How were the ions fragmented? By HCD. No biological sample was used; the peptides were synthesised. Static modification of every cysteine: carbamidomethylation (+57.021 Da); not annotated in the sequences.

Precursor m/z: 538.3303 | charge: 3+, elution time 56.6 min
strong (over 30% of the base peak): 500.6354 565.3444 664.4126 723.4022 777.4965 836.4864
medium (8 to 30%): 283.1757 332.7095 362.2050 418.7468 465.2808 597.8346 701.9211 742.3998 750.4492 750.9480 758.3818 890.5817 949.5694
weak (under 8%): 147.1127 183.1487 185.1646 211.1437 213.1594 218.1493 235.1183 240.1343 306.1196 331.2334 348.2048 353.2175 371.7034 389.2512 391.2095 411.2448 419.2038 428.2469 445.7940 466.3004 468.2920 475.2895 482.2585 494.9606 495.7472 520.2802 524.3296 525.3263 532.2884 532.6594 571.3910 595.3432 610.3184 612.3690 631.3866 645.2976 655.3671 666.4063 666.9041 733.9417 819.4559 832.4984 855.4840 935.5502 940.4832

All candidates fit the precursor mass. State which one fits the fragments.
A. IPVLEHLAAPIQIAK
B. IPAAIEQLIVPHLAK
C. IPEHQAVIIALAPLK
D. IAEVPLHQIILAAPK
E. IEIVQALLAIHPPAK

B fits best.

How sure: 99%
Explained peaks: y1 147.1127, a2 183.1487, int IV-CO 185.1646, b2 211.1437, int IV 213.1594, y2 218.1493, int PH 235.1183, int PAA 240.1343, y5++ 283.1757, y3 331.2334, y6++ 332.7095, int PHL 348.2048, b4 353.2175, y7++ 389.2512, y8++ 445.7940, b5 466.3004, y4 468.2920, int PAAIE 482.2585, y14+++ 500.6354, p-NH3+++ 532.6594, y5 565.3444, b6 595.3432, int PAAIEQ 610.3184, y6 664.4126, y12++ 666.4063, y12++ isotope 666.9041, y13++ 701.9211, b7 723.4022, b14++ 733.9417, y14++ 750.4492, y14++ isotope 750.9480, y7 777.4965, b8-NH3 819.4559, b8 836.4864, y8 890.5817, b9 949.5694